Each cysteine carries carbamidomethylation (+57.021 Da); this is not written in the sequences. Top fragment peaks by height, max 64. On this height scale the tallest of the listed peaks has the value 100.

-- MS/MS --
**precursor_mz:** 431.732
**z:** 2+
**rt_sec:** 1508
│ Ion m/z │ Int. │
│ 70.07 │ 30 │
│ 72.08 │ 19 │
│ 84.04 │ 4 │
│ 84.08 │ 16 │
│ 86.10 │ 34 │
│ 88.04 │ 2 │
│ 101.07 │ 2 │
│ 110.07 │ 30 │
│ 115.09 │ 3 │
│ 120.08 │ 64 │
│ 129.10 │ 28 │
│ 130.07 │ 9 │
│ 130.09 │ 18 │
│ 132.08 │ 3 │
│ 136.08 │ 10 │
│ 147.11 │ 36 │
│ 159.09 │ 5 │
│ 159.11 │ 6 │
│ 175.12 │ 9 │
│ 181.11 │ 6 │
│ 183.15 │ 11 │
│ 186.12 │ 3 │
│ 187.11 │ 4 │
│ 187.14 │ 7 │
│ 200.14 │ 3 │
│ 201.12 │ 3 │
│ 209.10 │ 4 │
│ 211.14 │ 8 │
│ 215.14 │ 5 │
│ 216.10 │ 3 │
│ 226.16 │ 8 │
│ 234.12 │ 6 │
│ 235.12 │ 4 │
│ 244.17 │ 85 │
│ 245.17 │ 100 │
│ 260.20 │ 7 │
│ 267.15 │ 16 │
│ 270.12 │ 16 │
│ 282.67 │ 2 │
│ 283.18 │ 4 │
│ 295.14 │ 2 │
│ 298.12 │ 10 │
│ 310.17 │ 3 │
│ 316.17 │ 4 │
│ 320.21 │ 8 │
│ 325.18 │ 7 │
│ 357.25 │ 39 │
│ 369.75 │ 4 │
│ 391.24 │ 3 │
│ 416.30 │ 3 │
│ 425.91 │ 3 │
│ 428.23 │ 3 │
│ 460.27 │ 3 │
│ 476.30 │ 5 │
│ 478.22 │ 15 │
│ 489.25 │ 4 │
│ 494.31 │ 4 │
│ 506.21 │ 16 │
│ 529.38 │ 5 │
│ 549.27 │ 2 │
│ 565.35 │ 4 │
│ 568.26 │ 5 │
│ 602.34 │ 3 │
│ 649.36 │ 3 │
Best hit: (pyro)-QWAHPIK - secure
Elemental formula: C42H59N11O9; Bonds covered: 5 of 6; Protein: V-type proton ATPase subunit (PSYICH_LOCUS13725, A0A9P0GJN0)
Labelled peaks: 70.07 is imm. P; 84.04 is a1; 84.08 is imm. K-NH3; 86.10 is imm. L/I; 101.07 is imm. Q; 110.07 is imm. H; 129.10 is y1-H2O; 130.09 is y1-NH3; 147.11 is y1; 159.09 is imm. W; 260.20 is y2; 270.12 is a2; 283.18 is y5 2+; 298.12 is b2; 357.25 is y3; 476.30 is y4-H2O; 478.22 is a4; 494.31 is y4; 506.21 is b4

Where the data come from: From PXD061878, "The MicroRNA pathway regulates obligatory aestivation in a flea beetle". Source species: Psylliodes chrysocephalus. Conditions of this sample: material: whole body, adult females (pool of 4). The protein sample was treated with trypsin for digestion. Instrument and fragmentation method: Q Exactive, HCD.